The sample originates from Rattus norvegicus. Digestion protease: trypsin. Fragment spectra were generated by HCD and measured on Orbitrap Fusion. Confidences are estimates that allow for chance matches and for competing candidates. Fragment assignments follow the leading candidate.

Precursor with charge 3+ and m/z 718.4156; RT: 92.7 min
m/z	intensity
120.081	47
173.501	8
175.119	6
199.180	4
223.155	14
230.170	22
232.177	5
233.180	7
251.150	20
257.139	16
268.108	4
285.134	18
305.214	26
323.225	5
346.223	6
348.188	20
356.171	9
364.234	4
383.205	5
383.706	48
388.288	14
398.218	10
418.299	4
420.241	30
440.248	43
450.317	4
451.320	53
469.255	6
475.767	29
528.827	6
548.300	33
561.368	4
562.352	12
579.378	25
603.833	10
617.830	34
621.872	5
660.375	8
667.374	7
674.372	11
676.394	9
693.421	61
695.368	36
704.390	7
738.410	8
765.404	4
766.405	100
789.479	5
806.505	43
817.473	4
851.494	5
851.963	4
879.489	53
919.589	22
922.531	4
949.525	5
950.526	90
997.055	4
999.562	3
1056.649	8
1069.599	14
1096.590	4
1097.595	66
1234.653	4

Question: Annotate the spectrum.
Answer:
y1: 451.320
y2: 579.378
y3: 693.421
y4: 806.505
y5: 919.589
y6: 1056.649
y6 2+: 528.827
b1: 420.241
b2: 548.300
b3: 695.368
b4: 766.405
b5: 879.489
b6: 950.526
b7: 1097.595
b8: 1234.653
b8 2+: 617.830
b9 2+: 674.372
b12 2+: 851.963
y2-H2O: 561.368
y2-NH3: 562.352
y3-NH3: 676.394
y4-NH3: 789.479
a3: 667.374
a4: 738.410
a5: 851.494
a6: 922.531
a7: 1069.599
internal HL-CO: 223.155
internal HL: 251.150
internal FH-CO: 257.139
internal FH: 285.134
internal AFH: 356.171
internal HLI: 364.234
internal FHL: 398.218
internal LAFH: 469.255
immonium F: 120.081
cleaved tag: 305.214

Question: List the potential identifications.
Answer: [+304.2071]-DQFALAFHLINQK[+304.2071] (0.99)

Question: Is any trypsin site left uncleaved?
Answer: Zero missed sites.

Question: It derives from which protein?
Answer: Epidermal growth factor receptor pathway substrate 15 (Eps15, A0A8I5YC99), residues 316 to 328.